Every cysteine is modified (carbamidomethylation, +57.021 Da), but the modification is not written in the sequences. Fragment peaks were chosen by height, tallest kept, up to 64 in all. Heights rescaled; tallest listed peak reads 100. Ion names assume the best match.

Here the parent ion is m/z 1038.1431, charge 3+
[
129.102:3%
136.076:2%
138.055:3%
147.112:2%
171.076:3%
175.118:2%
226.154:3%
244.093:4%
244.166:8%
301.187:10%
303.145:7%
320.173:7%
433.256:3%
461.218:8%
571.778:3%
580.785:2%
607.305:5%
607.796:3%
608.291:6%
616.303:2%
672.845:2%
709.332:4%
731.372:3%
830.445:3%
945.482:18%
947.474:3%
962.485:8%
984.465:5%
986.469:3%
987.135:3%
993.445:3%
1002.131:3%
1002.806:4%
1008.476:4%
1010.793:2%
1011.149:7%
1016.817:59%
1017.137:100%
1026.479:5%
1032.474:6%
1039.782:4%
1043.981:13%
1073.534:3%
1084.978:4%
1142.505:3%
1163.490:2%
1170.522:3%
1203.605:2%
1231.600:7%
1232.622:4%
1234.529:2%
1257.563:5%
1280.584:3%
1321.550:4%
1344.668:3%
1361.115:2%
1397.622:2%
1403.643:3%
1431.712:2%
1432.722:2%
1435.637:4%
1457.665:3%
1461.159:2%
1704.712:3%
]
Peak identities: 147.112: y1+ +K; 244.166: y2+ +P; 301.187: y3+ +G; 461.218: y4+ +C; 608.291: y5+ +F; 709.332: y6+ +T; 1026.479: y9+ +GM(+15.99)L; 1163.490: y10+ +D(+21.98); 1234.529: y11+ +A; 1321.550: y12+ +S; 320.173: b2+ +YR; 433.256: b3+ +L; 731.372: b6+ +PSN; 830.445: b7+ +V; 945.482: b8+ +D; 1073.534: b9+ +Q; 580.785: b10++ +S; 1231.600: b11+ +A; 616.303: b11++; 1344.668: b12+ +L; 672.845: b12++; 1431.712: b13+ +S; 1043.981: b19++; 129.102: y1-H2O+; 226.154: y2-H2O+; 1008.476: y9-H2O+; 1170.522: y11-CH4SO+; 1457.665: y14-CH4SO+; 303.145: b2-NH3+; 571.778: b10-H2O++; 607.305: b11-H2O++; 607.796: b11-NH3++; 1397.622: b25-H2O++; 1203.605: a11+; 1032.474: precursor-NH3+++; 136.076: imm. Y; 1432.722: b13+ isotope
Assignment: YRLPSNVDQSALSCSLSADGM(+15.99)LTFCGPK, carrying a sodium ion in place of a proton (+21.982 Da) at an undetermined site - highly likely, 90%
Protein match: Alpha-crystallin A chain (CRYAA, P02489); Location: 118-145

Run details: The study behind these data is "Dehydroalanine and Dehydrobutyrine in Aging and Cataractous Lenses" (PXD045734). Source species: Homo sapiens. Sample details: material: lens fiber cells; extract: urea-insoluble fraction. Proteolysis: trypsin. MS instrument: Q Exactive | fragmentation: HCD.